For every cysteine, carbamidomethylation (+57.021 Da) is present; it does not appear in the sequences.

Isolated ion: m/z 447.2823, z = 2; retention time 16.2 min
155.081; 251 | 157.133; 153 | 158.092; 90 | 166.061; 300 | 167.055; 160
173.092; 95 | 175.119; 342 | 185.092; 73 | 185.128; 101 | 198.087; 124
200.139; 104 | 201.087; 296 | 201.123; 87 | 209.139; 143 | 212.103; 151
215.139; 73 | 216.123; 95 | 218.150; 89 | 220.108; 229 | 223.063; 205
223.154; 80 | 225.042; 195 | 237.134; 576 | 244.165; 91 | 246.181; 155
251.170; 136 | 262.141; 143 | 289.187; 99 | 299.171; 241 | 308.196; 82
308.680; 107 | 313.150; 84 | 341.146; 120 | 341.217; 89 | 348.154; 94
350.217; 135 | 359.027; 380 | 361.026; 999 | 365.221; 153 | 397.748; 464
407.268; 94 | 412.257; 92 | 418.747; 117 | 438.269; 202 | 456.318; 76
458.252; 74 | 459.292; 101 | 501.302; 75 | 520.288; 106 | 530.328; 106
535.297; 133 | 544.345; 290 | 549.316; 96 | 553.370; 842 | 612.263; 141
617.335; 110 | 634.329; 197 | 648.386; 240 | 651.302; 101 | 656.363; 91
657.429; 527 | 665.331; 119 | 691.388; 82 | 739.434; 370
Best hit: VHIGQLVK (99%)
PTMs: none
Monoisotopic mass: 892.5494 Da
Precursor mass error: +0.7 ppm
Explained intensity: 28%
Stretches of unproven order: V7-K8
Identified fragments:
237.134: b2
657.429: y6
397.748: y7^2
544.345: y5
299.171: internal IGQ
648.386: b6
246.181: y2
365.221: b7-18^2
209.139: a2
350.217: b3
535.297: b5
412.257: internal IGQL
244.165: y4^2
341.217: internal QLV

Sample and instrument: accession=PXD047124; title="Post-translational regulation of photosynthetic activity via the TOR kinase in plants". The sample is from Nicotiana benthamiana. Sample details: material: leaf; treatment: biotin labelling; extract: streptavidin enrichment of biotinylated proteins. Digestion was done with trypsin. Recorded with HCD fragmentation (instrument: Q Exactive).